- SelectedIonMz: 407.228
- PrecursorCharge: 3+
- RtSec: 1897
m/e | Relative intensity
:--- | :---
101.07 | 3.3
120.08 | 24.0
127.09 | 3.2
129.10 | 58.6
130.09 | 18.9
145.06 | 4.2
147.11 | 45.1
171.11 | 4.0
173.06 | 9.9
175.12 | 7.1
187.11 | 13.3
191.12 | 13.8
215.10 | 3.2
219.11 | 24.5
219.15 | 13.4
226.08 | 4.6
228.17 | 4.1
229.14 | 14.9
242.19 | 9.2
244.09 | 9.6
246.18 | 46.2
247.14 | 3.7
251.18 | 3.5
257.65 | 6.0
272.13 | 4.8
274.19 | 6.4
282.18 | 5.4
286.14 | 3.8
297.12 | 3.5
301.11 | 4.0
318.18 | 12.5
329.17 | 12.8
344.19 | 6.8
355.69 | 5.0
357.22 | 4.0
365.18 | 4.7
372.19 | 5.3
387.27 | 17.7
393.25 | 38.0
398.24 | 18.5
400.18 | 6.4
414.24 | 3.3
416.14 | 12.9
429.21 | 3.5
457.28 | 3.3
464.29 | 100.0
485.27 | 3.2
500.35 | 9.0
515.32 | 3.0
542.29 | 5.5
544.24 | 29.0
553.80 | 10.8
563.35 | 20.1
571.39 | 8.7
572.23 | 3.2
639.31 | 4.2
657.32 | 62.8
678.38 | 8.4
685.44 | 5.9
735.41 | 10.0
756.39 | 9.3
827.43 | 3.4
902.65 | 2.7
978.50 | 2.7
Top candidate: LKDGAGDVAFVK
Est. probability: 0.99
Modified residues: none
Molecular formula: C55H90N14O17
Calculated mass: 1218.6608 Da
Species: Homo sapiens
Precursor neutral mass: 1218.662 Da
Interpreted peaks:
| m/z | ion |
|---|---|
| 464.29 | y4 |
| 657.32 | b7 |
| 129.10 | y1-H2O |
| 246.18 | y2 |
| 147.11 | y1 |
| 393.25 | y3 |
| 219.11 | int(AF) |
| 120.08 | F immonium |
| 563.35 | y5 |
| 130.09 | y1-NH3 |
| 191.12 | int(AF-CO) |
| 219.15 | int(FV-CO) |
| 329.17 | b7^2 |
| 318.18 | int(VAF) |
| 553.80 | y11^2 |
| 735.41 | y7 |
| 173.06 | int(DG) |
| 244.09 | int(DGA) |
| 756.39 | b8 |
| 242.19 | b2 |
| 678.38 | y6 |
| 542.29 | b6 |
| 282.18 | y5^2 |
| 372.19 | int(KDGA) |
| 272.13 | int(GDV) |
| 145.06 | int(DG-CO) |
| 639.31 | b7-H2O |
| 228.17 | y2-H2O |
| 301.11 | int(DGAG) |
| 171.11 | int(VA) |
| 357.22 | b3 |
| 286.14 | int(DVA) |
| 247.14 | int(FV) |
| 827.43 | b9 |
| 485.27 | b5 |

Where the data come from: Species: Homo sapiens. Fragment ions were generated by HCD.